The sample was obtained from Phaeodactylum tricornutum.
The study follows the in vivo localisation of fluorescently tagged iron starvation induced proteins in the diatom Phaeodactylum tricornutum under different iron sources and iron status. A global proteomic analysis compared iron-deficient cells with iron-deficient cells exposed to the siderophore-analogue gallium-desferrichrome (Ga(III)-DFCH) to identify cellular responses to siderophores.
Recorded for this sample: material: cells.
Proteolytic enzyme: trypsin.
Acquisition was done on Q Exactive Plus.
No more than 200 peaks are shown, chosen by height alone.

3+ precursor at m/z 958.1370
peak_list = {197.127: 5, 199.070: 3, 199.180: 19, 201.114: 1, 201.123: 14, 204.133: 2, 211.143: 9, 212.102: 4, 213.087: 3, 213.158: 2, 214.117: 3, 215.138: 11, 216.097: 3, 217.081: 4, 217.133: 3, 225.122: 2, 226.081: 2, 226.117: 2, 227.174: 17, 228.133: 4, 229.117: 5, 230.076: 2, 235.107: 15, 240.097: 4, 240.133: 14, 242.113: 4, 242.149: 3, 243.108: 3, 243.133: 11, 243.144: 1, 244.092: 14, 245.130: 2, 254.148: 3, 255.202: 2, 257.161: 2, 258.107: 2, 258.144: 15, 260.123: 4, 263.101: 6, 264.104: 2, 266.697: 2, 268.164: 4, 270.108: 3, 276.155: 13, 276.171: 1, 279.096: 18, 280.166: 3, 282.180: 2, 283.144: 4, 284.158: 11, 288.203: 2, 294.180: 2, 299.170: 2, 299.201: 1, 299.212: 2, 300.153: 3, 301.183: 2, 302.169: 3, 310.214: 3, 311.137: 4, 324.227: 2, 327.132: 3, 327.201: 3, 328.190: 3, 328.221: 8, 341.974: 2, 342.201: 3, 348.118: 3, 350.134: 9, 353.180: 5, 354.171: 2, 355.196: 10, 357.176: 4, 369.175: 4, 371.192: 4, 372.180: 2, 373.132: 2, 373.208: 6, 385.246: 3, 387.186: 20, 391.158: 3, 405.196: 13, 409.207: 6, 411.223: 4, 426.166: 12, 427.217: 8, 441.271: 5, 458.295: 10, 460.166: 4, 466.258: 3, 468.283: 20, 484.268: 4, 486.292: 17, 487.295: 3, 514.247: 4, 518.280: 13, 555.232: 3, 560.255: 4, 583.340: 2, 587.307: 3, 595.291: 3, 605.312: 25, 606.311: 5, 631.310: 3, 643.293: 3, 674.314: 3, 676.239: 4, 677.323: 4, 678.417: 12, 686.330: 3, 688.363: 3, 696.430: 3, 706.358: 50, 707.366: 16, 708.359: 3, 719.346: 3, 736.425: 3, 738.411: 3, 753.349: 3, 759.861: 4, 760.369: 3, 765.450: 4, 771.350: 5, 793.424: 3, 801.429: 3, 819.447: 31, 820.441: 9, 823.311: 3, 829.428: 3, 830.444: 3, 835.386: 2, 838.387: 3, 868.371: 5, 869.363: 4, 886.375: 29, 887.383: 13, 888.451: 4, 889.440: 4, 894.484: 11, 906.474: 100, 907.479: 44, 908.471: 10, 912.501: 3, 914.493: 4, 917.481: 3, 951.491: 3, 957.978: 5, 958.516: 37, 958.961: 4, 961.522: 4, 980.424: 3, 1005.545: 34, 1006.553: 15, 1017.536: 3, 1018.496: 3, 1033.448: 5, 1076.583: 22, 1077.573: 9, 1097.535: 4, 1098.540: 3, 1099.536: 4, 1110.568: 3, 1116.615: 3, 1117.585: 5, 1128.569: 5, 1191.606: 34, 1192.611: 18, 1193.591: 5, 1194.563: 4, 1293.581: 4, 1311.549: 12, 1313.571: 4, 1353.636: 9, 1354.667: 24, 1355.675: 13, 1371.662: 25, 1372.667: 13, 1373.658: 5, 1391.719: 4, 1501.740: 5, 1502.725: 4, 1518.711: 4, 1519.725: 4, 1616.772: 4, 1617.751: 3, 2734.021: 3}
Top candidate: LLTGTPLSESEQDFYDAVSITSLEEK
Match confidence: almost certain
Other contenders: nothing close
Mods: none; Elemental formula: C126H198N28O48; Calculated mass: 2871.3913 Da; Precursor error: -0.8 ppm; Share of listed intensity explained: 68%; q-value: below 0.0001; From protein: Uncharacterized protein (PHATRDRAFT_45609, B7FY95); Location: 183-208; Measured neutral mass: 2871.389 Da; Order not shown by the fragments: S8-E9, S10-E11, E25-K26
Matched peaks: 276.16 [y2]; 405.20 [y3]; 518.28 [y4]; 605.31 [y5]; 706.36 [y6]; 819.45 [y7]; 906.47 [y8]; 1005.55 [y9]; 1076.58 [y10]; 1191.61 [y11]; 1354.67 [y12]; 1501.74 [y13]; 1616.77 [y14]; 227.17 [b2]; 328.22 [b3]; 385.25 [b4]; 486.29 [b5]; 583.34 [b6]; 696.43 [b7]; 912.50 [b9]; 1128.57 [b11]; 1371.66 [b13]; 1518.71 [b14]; 258.14 [y2-18]; 387.19 [y3-18]; 587.31 [y5-18]; 801.43 [y7-18]; 888.45 [y8-18]; 889.44 [y8-17]; 310.21 [b3-18]; 468.28 [b5-18]; 678.42 [b7-18]; 765.45 [b8-18]; 894.48 [b9-18]; 1110.57 [b11-18]; 1353.64 [b13-18]; 199.18 [a2]; 458.30 [a5]; 197.13 [internal LT-18]; 199.07 [internal SE-18]; 201.12 [internal LS]; 211.14 [internal PL]; 215.14 [internal LT]; 216.10 [internal QD-28]; 217.08 [internal SE]; 225.12 [internal LE-18]; 235.11 [internal DF-28]; 240.10 [internal EQ-18]; 242.11 [internal TGT-18]; 243.13 [internal LE]; 244.09 [internal QD]; 258.11 [internal EQ]; 260.12 [internal TGT]; 263.10 [internal DF]; 279.10 [internal YD]; 283.14 [internal FY-28]; 284.16 [internal SIT-18]; 302.17 [internal SIT]; 311.14 [internal FY]; 350.13 [internal YDA]; 357.18 [internal TGTP]; 373.13 [internal EQD]; 373.21 [internal LTGT]; 391.16 [internal QDF]; 426.17 [internal DFY]; 427.22 [internal PLSE]; 460.17 [internal SEQD]; 514.25 [internal PLSES]; 643.29 [internal PLSESE]; 264.10 [internal DF M+1]; 487.30 [b5 M+1]; 606.31 [y5 M+1]; 707.37 [y6 M+1]; 907.48 [y8 M+1]; 1006.55 [y9 M+1]; 1192.61 [y11 M+1]; 1355.68 [y12 M+1]; 1372.67 [b13 M+1]; 1373.66 [b13 M+2]; 1519.73 [b14 M+1]